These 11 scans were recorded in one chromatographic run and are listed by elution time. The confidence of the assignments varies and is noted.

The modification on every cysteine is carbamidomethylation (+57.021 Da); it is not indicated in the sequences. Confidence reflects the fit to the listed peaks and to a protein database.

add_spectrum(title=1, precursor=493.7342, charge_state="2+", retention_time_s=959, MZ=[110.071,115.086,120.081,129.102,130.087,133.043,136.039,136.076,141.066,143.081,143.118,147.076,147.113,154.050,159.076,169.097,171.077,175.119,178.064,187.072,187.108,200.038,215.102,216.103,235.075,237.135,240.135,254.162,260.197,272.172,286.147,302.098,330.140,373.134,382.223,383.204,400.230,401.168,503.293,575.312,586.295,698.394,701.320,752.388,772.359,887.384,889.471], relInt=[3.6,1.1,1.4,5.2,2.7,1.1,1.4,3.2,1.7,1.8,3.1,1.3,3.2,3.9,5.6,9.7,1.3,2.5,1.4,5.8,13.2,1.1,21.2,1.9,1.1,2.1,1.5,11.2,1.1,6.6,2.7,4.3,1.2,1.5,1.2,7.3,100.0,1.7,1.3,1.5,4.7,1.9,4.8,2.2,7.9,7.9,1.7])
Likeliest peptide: VDADADPRQ (good)
Interpreted peaks:
| m/z | ion |
|---|---|
| 147.08 | y1 |
| 400.23 | y3 |
| 586.30 | y5 |
| 701.32 | y6 |
| 772.36 | y7 |
| 887.38 | y8 |
| 215.10 | b2 |
| 401.17 | b4 |
| 382.22 | y3-H2O |
| 383.20 | y3-NH3 |
| 187.11 | a2 |
| 159.08 | internal DA-CO |
| 187.07 | internal DA |
| 254.16 | internal PR |
| 302.10 | internal DAD |
| 373.13 | internal DADA |
| 216.10 | b2 M+1 |

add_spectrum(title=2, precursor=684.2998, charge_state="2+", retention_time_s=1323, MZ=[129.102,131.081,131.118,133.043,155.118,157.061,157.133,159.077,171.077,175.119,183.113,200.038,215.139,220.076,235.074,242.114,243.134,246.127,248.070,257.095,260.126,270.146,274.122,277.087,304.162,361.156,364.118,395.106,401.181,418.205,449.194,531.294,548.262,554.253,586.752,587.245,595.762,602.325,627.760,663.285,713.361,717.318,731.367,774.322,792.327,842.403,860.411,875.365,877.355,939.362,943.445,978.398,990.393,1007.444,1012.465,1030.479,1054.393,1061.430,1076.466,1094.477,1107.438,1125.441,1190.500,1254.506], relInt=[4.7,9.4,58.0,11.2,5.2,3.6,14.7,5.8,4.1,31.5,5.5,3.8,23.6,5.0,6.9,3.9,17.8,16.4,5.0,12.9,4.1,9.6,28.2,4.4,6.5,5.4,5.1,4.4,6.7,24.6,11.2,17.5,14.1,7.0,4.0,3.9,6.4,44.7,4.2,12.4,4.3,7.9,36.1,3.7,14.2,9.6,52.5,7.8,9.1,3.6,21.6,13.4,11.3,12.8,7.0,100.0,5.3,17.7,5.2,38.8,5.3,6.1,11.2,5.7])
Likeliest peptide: LCSM[+15.9949]EEAINER (firm)
Interpreted peaks:
| m/z | ion |
|---|---|
| 175.12 | y1 |
| 304.16 | y2 |
| 418.21 | y3 |
| 531.29 | y4 |
| 602.33 | y5 |
| 731.37 | y6 |
| 860.41 | y7 |
| 1007.44 | y8 |
| 1094.48 | y9 |
| 1254.51 | y10 |
| 627.76 | y10 2+ |
| 274.12 | b2 |
| 361.16 | b3 |
| 401.18 | y3-NH3 |
| 713.36 | y6-H2O |
| 842.40 | y7-H2O |
| 943.45 | y8-CH4SO |
| 1030.48 | y9-CH4SO |
| 1076.47 | y9-H2O |
| 595.76 | y10-CH4SO 2+ |
| 246.13 | a2 |
| 364.12 | internal SM[+15.9949]E |
| 395.11 | internal CSM[+15.9949] |
| 133.04 | imm(C(cam)) |

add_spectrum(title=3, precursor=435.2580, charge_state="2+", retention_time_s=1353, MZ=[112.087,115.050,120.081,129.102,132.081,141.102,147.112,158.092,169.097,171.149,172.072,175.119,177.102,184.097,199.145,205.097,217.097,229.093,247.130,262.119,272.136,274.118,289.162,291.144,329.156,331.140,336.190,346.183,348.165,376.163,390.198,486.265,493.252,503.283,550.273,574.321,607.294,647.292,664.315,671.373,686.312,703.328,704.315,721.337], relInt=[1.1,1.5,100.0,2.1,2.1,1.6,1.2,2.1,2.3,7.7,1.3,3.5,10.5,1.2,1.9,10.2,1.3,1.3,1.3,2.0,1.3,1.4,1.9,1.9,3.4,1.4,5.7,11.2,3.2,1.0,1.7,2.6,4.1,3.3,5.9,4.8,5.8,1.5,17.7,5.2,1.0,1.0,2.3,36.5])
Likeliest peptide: VVPALNEK (fair)
Interpreted peaks:
| m/z | ion |
|---|---|
| 147.11 | y1 |
| 390.20 | y3 |
| 503.28 | y4 |
| 574.32 | y5 |
| 671.37 | y6 |
| 336.19 | y6 2+ |
| 199.15 | b2 |
| 129.10 | y1-H2O |
| 171.15 | a2 |

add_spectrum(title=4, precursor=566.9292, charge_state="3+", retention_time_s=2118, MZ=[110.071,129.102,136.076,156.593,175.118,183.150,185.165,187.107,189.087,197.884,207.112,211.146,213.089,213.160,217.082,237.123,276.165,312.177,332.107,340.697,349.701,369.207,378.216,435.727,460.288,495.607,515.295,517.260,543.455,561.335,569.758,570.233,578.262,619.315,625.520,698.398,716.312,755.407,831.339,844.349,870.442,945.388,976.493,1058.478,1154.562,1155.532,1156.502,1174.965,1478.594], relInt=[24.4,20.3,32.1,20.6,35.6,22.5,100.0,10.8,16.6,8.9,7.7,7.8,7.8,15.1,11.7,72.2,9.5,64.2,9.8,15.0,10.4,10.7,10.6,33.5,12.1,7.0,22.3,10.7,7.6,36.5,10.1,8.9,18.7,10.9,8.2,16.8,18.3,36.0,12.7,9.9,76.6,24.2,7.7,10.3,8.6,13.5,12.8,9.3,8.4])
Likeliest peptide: LVSEDPINDGEW[+31.9898]HR (good)
Interpreted peaks:
| m/z | ion |
|---|---|
| 175.12 | y1 |
| 312.18 | y2 |
| 156.59 | y2 2+ |
| 716.31 | y5 |
| 831.34 | y6 |
| 945.39 | y7 |
| 1058.48 | y8 |
| 1155.53 | y9 |
| 578.26 | y9 2+ |
| 213.16 | b2 |
| 569.76 | y9-NH3 2+ |
| 185.17 | a2 |
| 332.11 | internal SED |
| 110.07 | imm(H) |

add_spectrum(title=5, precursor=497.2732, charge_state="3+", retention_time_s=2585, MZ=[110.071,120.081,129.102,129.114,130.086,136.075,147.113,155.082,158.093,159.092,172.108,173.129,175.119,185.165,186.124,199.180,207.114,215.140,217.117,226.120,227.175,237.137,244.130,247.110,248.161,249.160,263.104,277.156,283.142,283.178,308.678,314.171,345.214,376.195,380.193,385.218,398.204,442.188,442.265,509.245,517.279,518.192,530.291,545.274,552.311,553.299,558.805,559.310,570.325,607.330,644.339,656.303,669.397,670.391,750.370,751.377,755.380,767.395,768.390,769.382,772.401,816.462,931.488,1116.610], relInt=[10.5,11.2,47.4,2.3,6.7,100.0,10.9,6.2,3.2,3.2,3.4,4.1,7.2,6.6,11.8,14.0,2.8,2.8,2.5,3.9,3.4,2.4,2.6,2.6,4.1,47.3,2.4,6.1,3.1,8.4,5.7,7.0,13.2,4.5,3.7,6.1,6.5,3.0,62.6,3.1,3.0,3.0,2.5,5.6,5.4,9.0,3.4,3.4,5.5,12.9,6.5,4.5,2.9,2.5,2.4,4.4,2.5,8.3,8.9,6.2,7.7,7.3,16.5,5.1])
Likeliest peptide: IYPGKDFVQPPTK (firm)
Interpreted peaks:
| m/z | ion |
|---|---|
| 147.11 | y1 |
| 248.16 | y2 |
| 345.21 | y3 |
| 442.27 | y4 |
| 570.33 | y5 |
| 669.40 | y6 |
| 816.46 | y7 |
| 931.49 | y8 |
| 530.29 | y9 2+ |
| 1116.61 | y10 |
| 558.81 | y10 2+ |
| 607.33 | y11 2+ |
| 277.16 | b2 |
| 129.10 | y1-H2O |
| 130.09 | y1-NH3 |
| 552.31 | y5-H2O |
| 553.30 | y5-NH3 |
| 249.16 | a2 |
| 155.08 | internal PG |
| 186.12 | internal GK |
| 226.12 | internal QP |
| 244.13 | internal KD |
| 263.10 | internal DF |
| 283.18 | internal PGK |
| 398.20 | internal PGKD |
| 545.27 | internal PGKDF |
| 644.34 | internal PGKDFV |
| 120.08 | imm(F) |
| 136.08 | imm(Y) |
| 559.31 | y10 2+ M+1 |

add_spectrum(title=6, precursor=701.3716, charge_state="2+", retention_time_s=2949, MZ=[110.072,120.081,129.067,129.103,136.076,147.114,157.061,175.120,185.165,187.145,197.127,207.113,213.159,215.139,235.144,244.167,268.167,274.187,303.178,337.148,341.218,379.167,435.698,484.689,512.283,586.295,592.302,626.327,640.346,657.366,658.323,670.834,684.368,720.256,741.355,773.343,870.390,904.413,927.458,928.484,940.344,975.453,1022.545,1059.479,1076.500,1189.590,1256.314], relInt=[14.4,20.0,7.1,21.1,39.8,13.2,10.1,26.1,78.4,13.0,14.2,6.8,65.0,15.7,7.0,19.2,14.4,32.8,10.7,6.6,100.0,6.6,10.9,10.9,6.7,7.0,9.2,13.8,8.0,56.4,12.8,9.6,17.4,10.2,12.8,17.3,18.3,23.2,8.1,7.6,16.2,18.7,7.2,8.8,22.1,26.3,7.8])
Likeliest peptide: LVLTAYDNGNPPK (firm)
Interpreted peaks:
| m/z | ion |
|---|---|
| 147.11 | y1 |
| 244.17 | y2 |
| 341.22 | y3 |
| 512.28 | y5 |
| 626.33 | y6 |
| 741.36 | y7 |
| 904.41 | y8 |
| 975.45 | y9 |
| 1076.50 | y10 |
| 1189.59 | y11 |
| 213.16 | b2 |
| 129.10 | y1-H2O |
| 1059.48 | y10-NH3 |
| 586.30 | y11-H2O 2+ |
| 185.17 | a2 |
| 187.15 | internal LT-CO |
| 197.13 | internal LT-H2O |
| 215.14 | internal LT |
| 136.08 | imm(Y) |

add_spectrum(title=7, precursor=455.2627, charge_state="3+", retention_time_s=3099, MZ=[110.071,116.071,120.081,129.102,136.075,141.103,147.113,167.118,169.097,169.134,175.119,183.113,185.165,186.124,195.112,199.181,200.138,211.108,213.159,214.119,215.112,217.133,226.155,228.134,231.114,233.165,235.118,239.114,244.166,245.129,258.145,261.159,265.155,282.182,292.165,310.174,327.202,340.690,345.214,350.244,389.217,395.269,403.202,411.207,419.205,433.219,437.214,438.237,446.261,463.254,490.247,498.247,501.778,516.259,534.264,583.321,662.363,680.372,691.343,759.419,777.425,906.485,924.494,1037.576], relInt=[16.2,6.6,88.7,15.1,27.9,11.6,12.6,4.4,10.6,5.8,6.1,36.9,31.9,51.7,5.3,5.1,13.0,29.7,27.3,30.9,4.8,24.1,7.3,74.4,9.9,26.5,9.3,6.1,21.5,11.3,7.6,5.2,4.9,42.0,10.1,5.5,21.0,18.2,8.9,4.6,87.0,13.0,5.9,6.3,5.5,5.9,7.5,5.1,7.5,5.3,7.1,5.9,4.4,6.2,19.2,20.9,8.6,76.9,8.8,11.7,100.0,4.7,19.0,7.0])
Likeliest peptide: LNVLFPPHTTPK (firm)
Interpreted peaks:
| m/z | ion |
|---|---|
| 147.11 | y1 |
| 244.17 | y2 |
| 345.21 | y3 |
| 446.26 | y4 |
| 583.32 | y5 |
| 292.17 | y5 2+ |
| 680.37 | y6 |
| 340.69 | y6 2+ |
| 777.43 | y7 |
| 389.22 | y7 2+ |
| 924.49 | y8 |
| 1037.58 | y9 |
| 228.13 | b2 |
| 327.20 | b3 |
| 129.10 | y1-H2O |
| 226.16 | y2-H2O |
| 662.36 | y6-H2O |
| 759.42 | y7-H2O |
| 906.49 | y8-H2O |
| 211.11 | b2-NH3 |
| 310.17 | b3-NH3 |
| 501.78 | b9-NH3 2+ |
| 200.14 | a2 |
| 167.12 | internal PP-CO |
| 185.17 | internal VL-CO |
| 186.12 | internal NV-CO |
| 195.11 | internal PP |
| 213.16 | internal VL |
| 214.12 | internal NV |
| 217.13 | internal FP-CO |
| 233.17 | internal LF-CO |
| 235.12 | internal PH |
| 239.11 | internal HT |
| 245.13 | internal FP |
| 261.16 | internal LF |
| 433.22 | internal PPHT |
| 437.21 | internal PHTT |
| 534.26 | internal PPHTT |
| 110.07 | imm(H) |
| 120.08 | imm(F) |

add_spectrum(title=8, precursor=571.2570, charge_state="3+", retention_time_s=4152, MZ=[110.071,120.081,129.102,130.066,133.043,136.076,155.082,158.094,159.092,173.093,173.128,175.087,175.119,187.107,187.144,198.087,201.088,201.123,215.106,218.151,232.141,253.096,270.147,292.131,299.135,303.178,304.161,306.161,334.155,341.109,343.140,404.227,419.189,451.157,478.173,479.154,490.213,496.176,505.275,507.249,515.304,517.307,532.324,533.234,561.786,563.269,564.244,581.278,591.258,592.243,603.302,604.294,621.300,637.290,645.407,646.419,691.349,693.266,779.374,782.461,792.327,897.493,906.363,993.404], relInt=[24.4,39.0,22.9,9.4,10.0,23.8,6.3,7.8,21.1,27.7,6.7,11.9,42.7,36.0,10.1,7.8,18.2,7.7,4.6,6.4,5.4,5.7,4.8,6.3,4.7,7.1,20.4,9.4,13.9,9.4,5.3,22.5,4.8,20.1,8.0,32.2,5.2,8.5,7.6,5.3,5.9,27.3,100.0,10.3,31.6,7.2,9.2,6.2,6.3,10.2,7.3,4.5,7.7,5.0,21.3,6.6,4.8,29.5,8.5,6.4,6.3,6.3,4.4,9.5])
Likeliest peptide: FWSSLPSNVCNDER picked at isotope +1 (firm)
Interpreted peaks:
| m/z | ion |
|---|---|
| 175.12 | y1 |
| 304.16 | y2 |
| 419.19 | y3 |
| 533.23 | y4 |
| 693.27 | y5 |
| 792.33 | y6 |
| 906.36 | y7 |
| 993.40 | y8 |
| 334.16 | b2 |
| 621.30 | b5 |
| 158.09 | y1-NH3 |
| 490.21 | b4-H2O |
| 603.30 | b5-H2O |
| 306.16 | a2 |
| 299.14 | internal PSN |
| 120.08 | imm(F) |
| 133.04 | imm(C(cam)) |
| 159.09 | imm(W) |

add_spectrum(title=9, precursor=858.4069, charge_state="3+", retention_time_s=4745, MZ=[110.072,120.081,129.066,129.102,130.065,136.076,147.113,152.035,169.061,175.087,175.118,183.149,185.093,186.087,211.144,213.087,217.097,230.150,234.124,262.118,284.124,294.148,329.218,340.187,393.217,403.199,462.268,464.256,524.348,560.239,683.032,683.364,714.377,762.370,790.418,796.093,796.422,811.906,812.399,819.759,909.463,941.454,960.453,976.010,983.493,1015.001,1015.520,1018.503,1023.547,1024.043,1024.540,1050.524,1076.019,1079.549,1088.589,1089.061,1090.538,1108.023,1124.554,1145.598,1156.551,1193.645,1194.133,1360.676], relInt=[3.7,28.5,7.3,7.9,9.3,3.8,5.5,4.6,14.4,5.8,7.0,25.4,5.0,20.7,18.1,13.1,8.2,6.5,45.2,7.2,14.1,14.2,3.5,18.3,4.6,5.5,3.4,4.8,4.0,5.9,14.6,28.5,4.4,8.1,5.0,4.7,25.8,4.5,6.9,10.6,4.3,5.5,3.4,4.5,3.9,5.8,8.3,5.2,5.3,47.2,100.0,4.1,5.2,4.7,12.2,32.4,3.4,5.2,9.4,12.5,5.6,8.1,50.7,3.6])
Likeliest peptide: NFPDAFEYNN[+0.9840]VSRQPETVAVM[+15.9949]K (tentative); alternatively NFPDAFEYN[+0.9840]NVSRQPETVAVM[+15.9949]K (speculative); alternatively NFPDAFEYNNVSRQ[+0.9840]PETVAVM[+15.9949]K (speculative)
Same sequence; the site is what is uncertain.
Interpreted peaks, taking the likeliest candidate:
| m/z | ion |
|---|---|
| 147.11 | y1 |
| 294.15 | y2 |
| 393.22 | y3 |
| 464.26 | y4 |
| 941.45 | y16 2+ |
| 1015.00 | y17 2+ |
| 1050.52 | y18 2+ |
| 1108.02 | y19 2+ |
| 1156.55 | y20 2+ |
| 262.12 | b2 |
| 129.10 | y1-H2O |
| 230.15 | y2-CH4SO |
| 329.22 | y3-CH4SO |
| 909.46 | y16-CH4SO 2+ |
| 1076.02 | y19-CH4SO 2+ |
| 1124.55 | y20-CH4SO 2+ |
| 234.12 | a2 |
| 120.08 | imm(F) |
| 136.08 | imm(Y) |

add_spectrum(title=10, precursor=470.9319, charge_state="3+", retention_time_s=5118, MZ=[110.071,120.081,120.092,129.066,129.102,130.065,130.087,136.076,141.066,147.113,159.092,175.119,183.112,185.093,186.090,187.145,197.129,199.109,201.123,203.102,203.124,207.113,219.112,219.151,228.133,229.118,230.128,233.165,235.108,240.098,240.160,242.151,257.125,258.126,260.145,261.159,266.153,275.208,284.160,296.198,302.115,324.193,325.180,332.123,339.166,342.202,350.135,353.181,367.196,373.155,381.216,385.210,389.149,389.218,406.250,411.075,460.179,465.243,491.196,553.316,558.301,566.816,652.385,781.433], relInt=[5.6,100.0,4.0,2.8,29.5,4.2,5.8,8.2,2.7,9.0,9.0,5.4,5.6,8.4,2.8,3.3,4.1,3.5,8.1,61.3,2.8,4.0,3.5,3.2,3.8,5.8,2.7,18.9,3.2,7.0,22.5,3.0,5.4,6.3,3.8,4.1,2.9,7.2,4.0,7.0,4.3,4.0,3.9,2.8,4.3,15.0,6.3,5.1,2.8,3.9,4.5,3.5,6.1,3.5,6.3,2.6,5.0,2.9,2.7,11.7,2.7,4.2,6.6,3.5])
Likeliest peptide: FLQQLEVFMKK (firm)
Interpreted peaks:
| m/z | ion |
|---|---|
| 147.11 | y1 |
| 275.21 | y2 |
| 406.25 | y3 |
| 553.32 | y4 |
| 652.39 | y5 |
| 781.43 | y6 |
| 261.16 | b2 |
| 389.22 | b3 |
| 129.10 | y1-H2O |
| 130.09 | y1-NH3 |
| 566.82 | y9-H2O 2+ |
| 233.17 | a2 |
| 324.19 | internal LEV-H2O |
| 342.20 | internal LEV |
| 120.08 | imm(F) |

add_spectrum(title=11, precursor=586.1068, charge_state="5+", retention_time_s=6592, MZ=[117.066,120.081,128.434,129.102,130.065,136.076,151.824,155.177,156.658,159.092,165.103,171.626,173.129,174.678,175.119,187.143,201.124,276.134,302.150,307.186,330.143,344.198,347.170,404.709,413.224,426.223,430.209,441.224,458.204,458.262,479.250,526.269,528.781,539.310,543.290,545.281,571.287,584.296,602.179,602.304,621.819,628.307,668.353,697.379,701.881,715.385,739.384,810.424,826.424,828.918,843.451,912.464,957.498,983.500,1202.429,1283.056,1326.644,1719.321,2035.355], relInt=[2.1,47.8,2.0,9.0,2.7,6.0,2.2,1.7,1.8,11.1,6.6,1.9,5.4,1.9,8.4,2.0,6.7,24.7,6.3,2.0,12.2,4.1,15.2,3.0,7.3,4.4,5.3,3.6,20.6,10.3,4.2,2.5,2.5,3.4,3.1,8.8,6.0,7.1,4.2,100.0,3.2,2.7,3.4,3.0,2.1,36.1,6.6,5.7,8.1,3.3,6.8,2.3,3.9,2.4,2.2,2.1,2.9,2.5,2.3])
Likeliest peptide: TTKPLDREETAWLN[+0.9840]ITVFAAEIHNR (good)
Interpreted peaks:
| m/z | ion |
|---|---|
| 175.12 | y1 |
| 426.22 | y3 |
| 539.31 | y4 |
| 668.35 | y5 |
| 739.38 | y6 |
| 810.42 | y7 |
| 957.50 | y8 |
| 479.25 | y8 2+ |
| 528.78 | y9 2+ |
| 621.82 | b11 2+ |
| 828.92 | b14 2+ |
| 120.08 | imm(F) |
| 159.09 | imm(W) |

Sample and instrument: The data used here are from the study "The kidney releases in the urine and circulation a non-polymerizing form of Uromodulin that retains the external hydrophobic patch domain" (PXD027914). The sample was obtained from Homo sapiens. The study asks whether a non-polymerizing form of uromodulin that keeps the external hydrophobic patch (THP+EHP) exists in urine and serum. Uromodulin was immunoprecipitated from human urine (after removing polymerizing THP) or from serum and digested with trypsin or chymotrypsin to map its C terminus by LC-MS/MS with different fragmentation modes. Sample details: material: urine; method: Orbitrap Exploris 480, FAIMS 3 compensation voltages, 180 min gradient. Cleaved with trypsin. Ion dissociation was performed by HCD.